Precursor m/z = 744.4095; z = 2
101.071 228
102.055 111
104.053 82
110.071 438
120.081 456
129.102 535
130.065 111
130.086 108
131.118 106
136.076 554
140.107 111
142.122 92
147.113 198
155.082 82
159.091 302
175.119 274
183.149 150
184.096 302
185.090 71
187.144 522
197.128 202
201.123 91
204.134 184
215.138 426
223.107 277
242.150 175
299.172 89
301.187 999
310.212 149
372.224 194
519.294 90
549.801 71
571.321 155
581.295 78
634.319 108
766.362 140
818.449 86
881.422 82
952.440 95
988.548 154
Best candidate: LTIQGLK[+100.0160]DFAPGK (highly likely)
Modifications: succinylation on K7; Calculated mass: 1486.8031 Da; Explained intensity: 55%; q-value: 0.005; Protein match: Aconitate hydratase, mitochondrial (Aco2, Q99KI0); Protein positions: 724-736
Labelled peaks: 101.071 = immonium Q, 120.081 = immonium F, 129.102 = y1-H2O, 130.086 = y1-NH3, 147.113 = y1, 155.082 = PG internal, 187.144 = a2, 197.128 = b2-H2O, 204.134 = y2, 215.138 = b2, 242.150 = IQ internal, 299.172 = IQG internal, 301.187 = y3, 310.212 = b3-H2O, 372.224 = y4, 519.294 = y5, 634.319 = y6

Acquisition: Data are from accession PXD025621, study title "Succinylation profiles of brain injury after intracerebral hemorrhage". The material is from Mus musculus. Protease used: trypsin. Recorded with HCD fragmentation (instrument: Q Exactive HF).